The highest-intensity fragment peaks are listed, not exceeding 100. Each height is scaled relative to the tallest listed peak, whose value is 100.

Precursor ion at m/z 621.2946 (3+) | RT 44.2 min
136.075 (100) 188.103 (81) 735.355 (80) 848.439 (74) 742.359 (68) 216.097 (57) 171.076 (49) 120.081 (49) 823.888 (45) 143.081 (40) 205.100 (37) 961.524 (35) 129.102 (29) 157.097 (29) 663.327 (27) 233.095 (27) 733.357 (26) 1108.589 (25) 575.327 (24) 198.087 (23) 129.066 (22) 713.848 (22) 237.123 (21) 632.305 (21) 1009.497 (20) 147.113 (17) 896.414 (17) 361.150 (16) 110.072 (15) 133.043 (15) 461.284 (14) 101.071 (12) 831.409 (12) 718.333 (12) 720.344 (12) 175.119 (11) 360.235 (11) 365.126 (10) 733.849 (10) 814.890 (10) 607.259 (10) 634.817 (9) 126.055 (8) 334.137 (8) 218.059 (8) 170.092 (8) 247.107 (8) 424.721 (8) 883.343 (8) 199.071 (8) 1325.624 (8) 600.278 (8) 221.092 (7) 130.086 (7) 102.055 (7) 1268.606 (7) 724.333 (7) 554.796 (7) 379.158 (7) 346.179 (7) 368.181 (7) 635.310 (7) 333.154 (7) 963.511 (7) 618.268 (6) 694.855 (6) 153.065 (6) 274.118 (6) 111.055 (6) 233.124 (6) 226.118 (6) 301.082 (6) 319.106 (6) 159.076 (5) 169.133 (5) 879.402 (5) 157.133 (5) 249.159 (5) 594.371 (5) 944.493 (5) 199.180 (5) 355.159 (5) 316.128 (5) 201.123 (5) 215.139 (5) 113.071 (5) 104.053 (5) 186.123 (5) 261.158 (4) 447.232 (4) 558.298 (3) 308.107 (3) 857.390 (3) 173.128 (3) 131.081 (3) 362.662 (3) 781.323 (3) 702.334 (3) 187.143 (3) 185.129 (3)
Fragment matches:
immonium F	120.08
y1-H2O	129.10
y1-NH3	130.09
internal GT-CO	131.08
immonium C(cam)	133.04
immonium Y	136.08
y1	147.11
internal GT	159.08
a2	188.10
b2-H2O	198.09
b2-NH3	199.07
b2	216.10
internal GC(cam)	218.06
internal YG	221.09
internal FL	261.16
internal C(cam)F	308.11
internal TGC(cam)	319.11
y3	360.24
b3-H2O	361.15
internal GC(cam)F	365.13
y6 2+	368.18
b3	379.16
y7 2+	424.72
y4	461.28
y9 2+	554.80
y5-NH3	558.30
y5	575.33
y10 2+	634.82
y11 2+	663.33
y12 2+	713.85
y6-NH3	718.33
y13-H2O 2+	733.36
y13-NH3 2+	733.85
y6	735.36
y13 2+	742.36
y14-H2O 2+	814.89
y14 2+	823.89
y7-NH3	831.41
y7	848.44
b8-H2O	883.34
y8-NH3	944.49
y8	961.52
y9	1108.59
y10	1268.61
y11	1325.62
Suggested sequence: NTYGTGC(cam)FLLC(cam)NTGRK
P(correct): 99%
Modifications: carbamidomethylation on C7 and carbamidomethylation on C11
Chemical formula: C78H124N24O25S2
Bonds covered: 13 of 15
From protein: Glycerol kinase 2 (GK2, Q14410)
Precursor neutral mass: 1860.862 Da
Order not shown by the fragments: N1-T2, G14-R15

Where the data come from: The sample was prepared from Homo sapiens. The sample: material: ejaculated spermatozoa. Proteins were cut into peptides with trypsin. Fragmentation method: HCD.